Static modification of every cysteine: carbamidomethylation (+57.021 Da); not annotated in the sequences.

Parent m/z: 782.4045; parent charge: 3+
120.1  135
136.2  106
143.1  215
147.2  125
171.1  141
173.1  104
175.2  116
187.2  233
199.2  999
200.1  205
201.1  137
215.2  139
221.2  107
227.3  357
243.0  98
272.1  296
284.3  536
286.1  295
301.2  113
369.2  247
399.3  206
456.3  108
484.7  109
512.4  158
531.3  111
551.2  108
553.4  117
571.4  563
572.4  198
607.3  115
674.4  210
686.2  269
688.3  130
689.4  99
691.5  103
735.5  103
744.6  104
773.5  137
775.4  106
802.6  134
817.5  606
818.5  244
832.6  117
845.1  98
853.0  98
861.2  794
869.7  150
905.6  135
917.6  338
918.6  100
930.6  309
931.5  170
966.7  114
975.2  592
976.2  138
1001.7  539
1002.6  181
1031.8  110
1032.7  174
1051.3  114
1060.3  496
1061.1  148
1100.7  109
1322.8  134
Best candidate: IIGIDLGTTNSCVAIMDGNKPR (99%)
PTMs: only the fixed ones
Monoisotopic mass: 2344.1879 Da
Error: +1.6 ppm
Cleavages seen: 14 of 21
Neutral mass: 2344.192 Da
Residues the ladder does not order: T8-N10, S11-C12, M16-D17, G18-K20
Marked peaks: y1 175.2, a2 199.2, b2 227.3, y2 272.1, b3 284.3, b5 512.4, y5-18 553.4, y5 571.4, y5 isotope 572.4, y12^2 674.4, y19^3 688.3, y7 817.5, y7 isotope 818.5, y15^2 832.6, y16^2 861.2, y17^2 917.6, y8 930.6, y8 isotope 931.5, y18^2 975.2, y9 1001.7, y9 isotope 1002.6, y19^2 1031.8, y20^2 1060.3, y10 1100.7

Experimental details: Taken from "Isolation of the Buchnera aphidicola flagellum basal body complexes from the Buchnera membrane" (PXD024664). Biological source: Buchnera aphidicola str. APS (Acyrthosiphon pisum). Experimental condition: strain: APS (symbiont of Acyrthosiphon pisum); material: Buchnera cells isolated from pea aphids; host: Acyrthosiphon pisum line LSR1, 4th instar. Proteins were digested with trypsin. Note that the instrument was Orbitrap Fusion. MS2 resolution: low (0.5 m/z tolerance).